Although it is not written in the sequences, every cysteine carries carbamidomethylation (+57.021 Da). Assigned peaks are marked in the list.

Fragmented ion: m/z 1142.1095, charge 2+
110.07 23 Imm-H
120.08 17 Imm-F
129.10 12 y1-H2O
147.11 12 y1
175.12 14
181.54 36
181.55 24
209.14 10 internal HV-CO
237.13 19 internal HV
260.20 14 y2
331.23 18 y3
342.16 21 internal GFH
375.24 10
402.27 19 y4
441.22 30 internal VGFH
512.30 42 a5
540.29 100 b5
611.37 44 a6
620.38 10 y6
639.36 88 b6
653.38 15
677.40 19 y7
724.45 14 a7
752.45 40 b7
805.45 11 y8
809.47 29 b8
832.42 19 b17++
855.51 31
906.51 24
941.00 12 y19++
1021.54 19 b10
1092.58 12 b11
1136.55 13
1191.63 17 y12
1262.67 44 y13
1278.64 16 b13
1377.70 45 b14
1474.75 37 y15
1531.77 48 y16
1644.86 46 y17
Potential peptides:
- VVGFHVLGPN(+0.98)AGEVTQGFAAALK: 98%
Mods: deamidation on N10
Elemental formula: C105H163N27O30
Calculated mass: 2282.2059 Da
Error: -0.6 ppm
Bond coverage: 16 of 22
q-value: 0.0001
Protein match: Thioredoxin reductase 1, cytoplasmic (TXNRD1, Q16881)
Order not fixed by the main ion series: V1-F4, P9-N10, G12-E13, F18-A19

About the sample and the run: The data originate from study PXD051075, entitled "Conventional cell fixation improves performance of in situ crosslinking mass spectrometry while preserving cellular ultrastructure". The study's record names Escherichia coli and Homo sapiens. Peptides were generated by digestion with trypsin. The mass spectrometer used was Orbitrap Eclipse, with HCD as the fragmentation method.